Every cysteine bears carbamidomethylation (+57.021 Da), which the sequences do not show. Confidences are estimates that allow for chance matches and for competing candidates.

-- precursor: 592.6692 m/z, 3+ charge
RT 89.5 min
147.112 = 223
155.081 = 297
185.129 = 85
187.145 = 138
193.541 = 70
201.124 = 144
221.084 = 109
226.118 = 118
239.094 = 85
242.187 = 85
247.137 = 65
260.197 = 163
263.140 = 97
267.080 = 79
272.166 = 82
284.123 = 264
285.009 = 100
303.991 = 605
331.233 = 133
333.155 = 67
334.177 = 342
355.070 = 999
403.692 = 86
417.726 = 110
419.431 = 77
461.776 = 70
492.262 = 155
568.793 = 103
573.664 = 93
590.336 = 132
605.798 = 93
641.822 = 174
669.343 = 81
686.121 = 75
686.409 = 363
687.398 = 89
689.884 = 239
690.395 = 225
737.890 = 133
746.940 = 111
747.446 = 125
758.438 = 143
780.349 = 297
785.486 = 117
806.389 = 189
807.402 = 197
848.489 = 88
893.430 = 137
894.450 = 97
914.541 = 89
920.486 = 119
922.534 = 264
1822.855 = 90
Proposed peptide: GPELSLASVHVPLESIK, probability 0.99
Modifications: none; Elemental formula: C80H134N20O25; Calculated monoisotopic mass: 1774.9829 Da; Bond coverage: 10 of 16; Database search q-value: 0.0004; From protein: Golgi associated, gamma adaptin ear containing, ARF binding protein 3 (GGA3, G5E690); Residues: 595-611; Protein's organism: Bos taurus
Labelled peaks:
m/z 147.112: y1
m/z 155.081: b2
m/z 242.187: y2-H2O
m/z 260.197: y2
m/z 284.123: b3
m/z 461.776: y8++
m/z 573.664: y16+++
m/z 590.336: y11++
m/z 686.409: y6
m/z 690.395: y13++
m/z 746.940: y14++
m/z 747.446: y14++ 13C
m/z 785.486: y7
m/z 922.534: y8

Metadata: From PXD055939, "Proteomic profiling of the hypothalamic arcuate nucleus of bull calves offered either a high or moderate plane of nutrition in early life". Organism(s): Bos taurus. Experimental condition: material: hypothalamic arcuate nucleus. For digestion, trypsin was used. Note that the data were acquired on Q Exactive HF with HCD fragmentation.